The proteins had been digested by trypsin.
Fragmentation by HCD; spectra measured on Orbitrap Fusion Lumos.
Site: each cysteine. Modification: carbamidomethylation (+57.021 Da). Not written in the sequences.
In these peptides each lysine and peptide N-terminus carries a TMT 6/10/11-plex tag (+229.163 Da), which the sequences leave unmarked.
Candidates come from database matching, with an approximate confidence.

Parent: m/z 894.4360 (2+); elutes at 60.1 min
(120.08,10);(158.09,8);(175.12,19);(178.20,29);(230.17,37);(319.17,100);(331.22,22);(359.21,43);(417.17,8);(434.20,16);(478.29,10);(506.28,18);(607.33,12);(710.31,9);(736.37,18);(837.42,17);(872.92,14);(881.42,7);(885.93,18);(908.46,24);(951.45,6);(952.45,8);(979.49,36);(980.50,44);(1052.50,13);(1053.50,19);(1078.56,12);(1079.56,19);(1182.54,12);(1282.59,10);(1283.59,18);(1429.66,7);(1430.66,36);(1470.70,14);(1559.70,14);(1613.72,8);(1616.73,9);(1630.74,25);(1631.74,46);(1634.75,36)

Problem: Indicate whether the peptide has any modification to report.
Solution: No, nothing to report.

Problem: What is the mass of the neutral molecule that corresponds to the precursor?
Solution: The m/z less the proton mass (1.00728), all multiplied by 2, is 1786.857 Da.

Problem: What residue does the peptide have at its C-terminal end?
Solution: Arginine (R).

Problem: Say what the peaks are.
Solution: 175.12 y1 +R, 319.17 y3 +GS, 434.20 y4 +D, 710.31 y6 +FE, 951.45 y9 +AAV, 1052.50 y10 +T, 1282.59 y12 +TE, 1429.66 y13 +F, 359.21 b1 +E, 506.28 b2 +F, 607.33 b3 +T, 736.37 b4 +E, 837.42 b5 +T, 908.46 b6 +A, 979.49 b7 +A, 1078.56 b8 +V, 158.09 y1-NH3, 417.17 y4-NH3, 331.22 a1, 478.29 a2, 120.08 F immonium, 230.17 cleaved tag, 980.50 b7+i

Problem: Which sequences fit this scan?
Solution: EFTETAAVFEDGSR (confidence 99%)

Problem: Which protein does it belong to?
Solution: Flavin-containing monooxygenase 5 (Fmo5, P97872), residues 306 to 319.

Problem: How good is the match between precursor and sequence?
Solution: The calculated m/z equals 894.4361; accordingly, the error equals -0.1 ppm.